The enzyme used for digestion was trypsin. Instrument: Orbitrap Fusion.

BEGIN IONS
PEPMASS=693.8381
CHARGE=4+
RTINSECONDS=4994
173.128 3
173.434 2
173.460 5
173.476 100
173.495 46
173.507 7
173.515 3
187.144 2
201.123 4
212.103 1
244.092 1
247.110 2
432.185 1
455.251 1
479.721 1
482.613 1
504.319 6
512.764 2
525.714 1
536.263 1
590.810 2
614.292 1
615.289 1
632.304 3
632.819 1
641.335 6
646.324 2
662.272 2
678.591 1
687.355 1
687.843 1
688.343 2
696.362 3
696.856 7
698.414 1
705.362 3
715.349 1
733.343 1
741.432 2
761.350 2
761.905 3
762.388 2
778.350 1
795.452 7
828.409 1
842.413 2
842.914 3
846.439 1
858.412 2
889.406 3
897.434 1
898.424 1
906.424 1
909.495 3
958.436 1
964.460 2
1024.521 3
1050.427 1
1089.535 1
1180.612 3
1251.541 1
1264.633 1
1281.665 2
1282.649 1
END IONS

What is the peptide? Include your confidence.
VTPNGYTLDQC[+58.0055]IQTGVDNPGHPFIK
ID confidence: 0.99

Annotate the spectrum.
y4 at 504.319, y7 at 795.452, y8 at 909.495, y8++ at 455.251, y9 at 1024.521, y9++ at 512.764, y11 at 1180.612, y11++ at 590.810, y12 at 1281.665, y12++ at 641.335, y13++ at 705.362, y14++ at 761.905, y15++ at 842.413, b2 at 201.123, b6 at 632.304, b8 at 846.439, y12-NH3 at 1264.633, y12-NH3++ at 632.819, y13-H2O++ at 696.362, y13-NH3++ at 696.856, y16-H2O++ at 897.434, b6-H2O at 614.292, b7-H2O at 715.349, a2 at 173.128, internal PNGY at 432.185, internal PGHPF at 536.263, internal PNGYTL at 646.324, y15++ iso1 at 842.914

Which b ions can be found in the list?
b2, b6 and b8.

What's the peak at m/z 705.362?
What appears at m/z 705.362 is y13++, namely the last 13 residues (QTGVDNPGHPFIK), charge 2+.